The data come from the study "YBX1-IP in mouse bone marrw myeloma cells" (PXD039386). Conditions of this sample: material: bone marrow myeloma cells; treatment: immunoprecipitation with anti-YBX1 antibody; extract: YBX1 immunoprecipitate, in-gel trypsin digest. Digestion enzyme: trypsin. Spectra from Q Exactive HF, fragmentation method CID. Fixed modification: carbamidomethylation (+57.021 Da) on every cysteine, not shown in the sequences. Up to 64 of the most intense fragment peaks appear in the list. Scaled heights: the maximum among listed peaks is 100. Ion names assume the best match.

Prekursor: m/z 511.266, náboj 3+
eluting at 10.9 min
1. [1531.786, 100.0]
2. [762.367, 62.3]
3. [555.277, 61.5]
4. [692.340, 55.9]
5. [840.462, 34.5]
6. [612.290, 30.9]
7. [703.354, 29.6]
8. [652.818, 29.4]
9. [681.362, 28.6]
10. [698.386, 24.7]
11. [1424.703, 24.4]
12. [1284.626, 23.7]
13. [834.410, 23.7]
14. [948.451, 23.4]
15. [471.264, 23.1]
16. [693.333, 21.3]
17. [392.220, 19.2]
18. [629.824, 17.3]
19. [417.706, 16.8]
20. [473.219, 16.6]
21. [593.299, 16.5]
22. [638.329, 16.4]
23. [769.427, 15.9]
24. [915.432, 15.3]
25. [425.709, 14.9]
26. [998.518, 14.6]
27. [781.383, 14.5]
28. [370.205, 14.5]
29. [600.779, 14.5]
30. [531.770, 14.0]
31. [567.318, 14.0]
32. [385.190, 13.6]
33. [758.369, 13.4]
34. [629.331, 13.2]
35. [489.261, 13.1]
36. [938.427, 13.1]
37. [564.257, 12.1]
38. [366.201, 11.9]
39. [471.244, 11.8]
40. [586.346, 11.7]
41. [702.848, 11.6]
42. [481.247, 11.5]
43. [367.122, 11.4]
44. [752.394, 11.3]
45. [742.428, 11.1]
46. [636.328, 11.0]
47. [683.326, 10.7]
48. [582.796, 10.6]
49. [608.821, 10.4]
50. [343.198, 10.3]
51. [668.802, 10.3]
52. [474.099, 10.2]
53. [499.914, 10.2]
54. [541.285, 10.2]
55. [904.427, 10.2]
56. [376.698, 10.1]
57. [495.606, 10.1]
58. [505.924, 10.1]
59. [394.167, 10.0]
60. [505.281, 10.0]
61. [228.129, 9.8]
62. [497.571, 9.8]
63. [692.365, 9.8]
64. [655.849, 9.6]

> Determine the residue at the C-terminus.
Lysine, K.

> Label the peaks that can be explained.
y4 392.220, y5 +Y 555.277, y6 +H 692.340, y8 +AA 834.410, y8²⁺ 417.706, y9 +N 948.451, y12²⁺ +DQL 652.818, b3 +KVD 343.198, b4 +Q 471.264, b6 +LN 698.386, b7 +A 769.427, b8 +A 840.462, b9²⁺ +H 489.261, b13²⁺ 693.333, b5-NH3 567.318, b6-NH3 681.362, b7-NH3 752.394, b7-NH3²⁺ 376.698, precursor 1531.786

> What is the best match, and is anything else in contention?
KVDQLNAAHYSTGK, near certain